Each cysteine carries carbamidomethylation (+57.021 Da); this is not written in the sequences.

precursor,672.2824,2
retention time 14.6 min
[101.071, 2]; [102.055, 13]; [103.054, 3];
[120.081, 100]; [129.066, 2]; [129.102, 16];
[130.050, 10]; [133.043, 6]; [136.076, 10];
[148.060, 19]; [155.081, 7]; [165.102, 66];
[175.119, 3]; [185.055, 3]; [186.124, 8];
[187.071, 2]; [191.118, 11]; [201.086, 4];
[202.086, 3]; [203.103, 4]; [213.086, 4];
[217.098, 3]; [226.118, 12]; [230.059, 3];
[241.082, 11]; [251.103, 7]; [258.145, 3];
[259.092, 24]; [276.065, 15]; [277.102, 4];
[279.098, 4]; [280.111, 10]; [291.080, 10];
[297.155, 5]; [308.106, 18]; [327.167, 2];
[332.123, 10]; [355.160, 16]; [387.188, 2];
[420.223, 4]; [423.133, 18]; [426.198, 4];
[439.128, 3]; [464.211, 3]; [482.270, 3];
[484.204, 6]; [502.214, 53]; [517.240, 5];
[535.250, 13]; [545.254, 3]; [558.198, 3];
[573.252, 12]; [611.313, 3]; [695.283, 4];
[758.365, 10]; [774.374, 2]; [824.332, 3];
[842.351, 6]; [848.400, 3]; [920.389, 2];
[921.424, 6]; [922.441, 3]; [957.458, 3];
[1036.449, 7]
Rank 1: FCDYGKAPGAEE
Match probability: 99%
Alternative assignments: none in contention
Molecular formula: C58H82N14O21S
Precursor error: +0.2 ppm
Share of listed intensity explained: 67%
Species: Homo sapiens
Observed mass: 1342.550 Da
Order not fixed by the main ion series: F1-C2, G5-K6, P8-A10
Peak annotations:
[101.071, 2] internal-GA-CO; [102.055, 13] immonium E; [103.054, 3] unknown;
[120.081, 100] immonium F; [129.066, 2] internal-GA; [129.102, 16] unknown;
[130.050, 10] y1-H2O; [133.043, 6] immonium C(cam); [136.076, 10] immonium Y;
[148.060, 19] y1; [155.081, 7] internal-PG; [165.102, 66] unknown;
[175.119, 3] unknown; [185.055, 3] unknown; [186.124, 8] internal-GK;
[187.071, 2] unknown; [191.118, 11] unknown; [201.086, 4] internal-AE;
[202.086, 3] unknown; [203.103, 4] unknown; [213.086, 4] unknown;
[217.098, 3] unknown; [226.118, 12] internal-APG; [230.059, 3] unknown;
[241.082, 11] unknown; [251.103, 7] internal-DY-CO; [258.145, 3] unknown;
[259.092, 24] y2-H2O; [276.065, 15] internal-CD; [277.102, 4] y2;
[279.098, 4] internal-DY; [280.111, 10] a2; [291.080, 10] unknown;
[297.155, 5] internal-APGA; [308.106, 18] b2; [327.167, 2] unknown;
[332.123, 10] unknown; [355.160, 16] internal-PGAE; [387.188, 2] unknown;
[420.223, 4] internal-YGKA; [423.133, 18] b3; [426.198, 4] unknown;
[439.128, 3] internal-CDY; [464.211, 3] internal-DYGK; [482.270, 3] unknown;
[484.204, 6] y5-H2O; [502.214, 53] y5; [517.240, 5] unknown;
[535.250, 13] unknown; [545.254, 3] unknown; [558.198, 3] unknown;
[573.252, 12] y6; [611.313, 3] unknown; [695.283, 4] unknown;
[758.365, 10] y8; [774.374, 2] unknown; [824.332, 3] b7-H2O;
[842.351, 6] b7; [848.400, 3] unknown; [920.389, 2] unknown;
[921.424, 6] y9; [922.441, 3] unknown; [957.458, 3] unknown;
[1036.449, 7] y10

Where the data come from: Sample: Homo sapiens. Tandem mass spectra were obtained by HCD.